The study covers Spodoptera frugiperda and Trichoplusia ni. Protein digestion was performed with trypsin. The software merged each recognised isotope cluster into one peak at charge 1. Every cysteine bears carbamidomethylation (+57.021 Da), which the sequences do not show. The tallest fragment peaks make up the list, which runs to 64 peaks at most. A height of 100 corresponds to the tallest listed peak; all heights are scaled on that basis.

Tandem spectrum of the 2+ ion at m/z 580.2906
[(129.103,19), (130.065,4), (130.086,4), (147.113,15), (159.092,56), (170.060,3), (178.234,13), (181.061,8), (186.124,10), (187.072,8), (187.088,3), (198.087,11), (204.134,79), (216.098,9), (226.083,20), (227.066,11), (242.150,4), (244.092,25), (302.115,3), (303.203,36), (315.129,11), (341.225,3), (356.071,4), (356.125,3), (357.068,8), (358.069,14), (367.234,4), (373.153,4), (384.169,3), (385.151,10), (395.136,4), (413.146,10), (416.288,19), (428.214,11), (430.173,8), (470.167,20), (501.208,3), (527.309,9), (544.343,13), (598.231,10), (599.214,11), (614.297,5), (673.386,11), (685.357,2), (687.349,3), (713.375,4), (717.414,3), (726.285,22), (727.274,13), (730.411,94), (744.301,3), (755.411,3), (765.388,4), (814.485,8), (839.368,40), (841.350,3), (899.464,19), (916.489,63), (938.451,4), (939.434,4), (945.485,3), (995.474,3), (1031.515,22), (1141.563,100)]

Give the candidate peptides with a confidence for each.
1) QDWGEQLVGK (firm)

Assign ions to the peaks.
y(1)-H2O 129.103, y(1)-NH3 130.086, y(1) 147.113, immonium W 159.092, y(2)-H2O 186.124, internal GE 187.072, y(2) 204.134, a(2) 216.098, b(2)-H2O 226.083, b(2)-NH3 227.066, internal QL 242.150, b(2) 244.092, internal DW 302.115, y(3) 303.203, internal GEQ 315.129, internal WGE 373.153, b(3)-NH3 413.146, y(4) 416.288, internal GEQL 428.214, b(3) 430.173, b(4)-NH3 470.167, internal WGEQ 501.208, y(5) 544.343, b(5)-H2O 598.231, b(5)-NH3 599.214, y(6) 673.386, y(7)-NH3 713.375, b(6)-H2O 726.285, b(6)-NH3 727.274, y(7) 730.411, b(6) 744.301, b(7)-H2O 839.368, y(8)-NH3 899.464, y(8) 916.489, y(9) 1031.515